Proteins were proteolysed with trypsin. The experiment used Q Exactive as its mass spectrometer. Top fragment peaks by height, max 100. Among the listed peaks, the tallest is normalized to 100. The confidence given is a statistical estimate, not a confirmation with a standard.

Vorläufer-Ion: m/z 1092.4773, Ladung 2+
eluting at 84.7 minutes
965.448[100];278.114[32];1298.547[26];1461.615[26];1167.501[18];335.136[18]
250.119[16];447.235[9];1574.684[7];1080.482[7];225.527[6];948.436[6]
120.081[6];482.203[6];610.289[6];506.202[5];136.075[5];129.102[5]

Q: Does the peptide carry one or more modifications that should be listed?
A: Modifications to report: none.

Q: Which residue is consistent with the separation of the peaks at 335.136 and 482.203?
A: gap=147.067; residue=phenylalanine (F); residue mass=147.068

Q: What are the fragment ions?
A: {"447.235": "y4", "610.289": "y5 +Y", "965.448": "y9", "1080.482": "y10 +D", "1167.501": "y11 +S", "1298.547": "y12 +M", "1461.615": "y13 +Y", "278.114": "b2 +NY", "335.136": "b3 +G", "482.203": "b4 +F", "1574.684": "b14", "129.102": "y1-H2O", "948.436": "y9-NH3", "250.119": "a2", "120.081": "immonium F", "136.075": "immonium Y"}

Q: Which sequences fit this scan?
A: NYGFQLYMSDPSGNYGGWK 0.99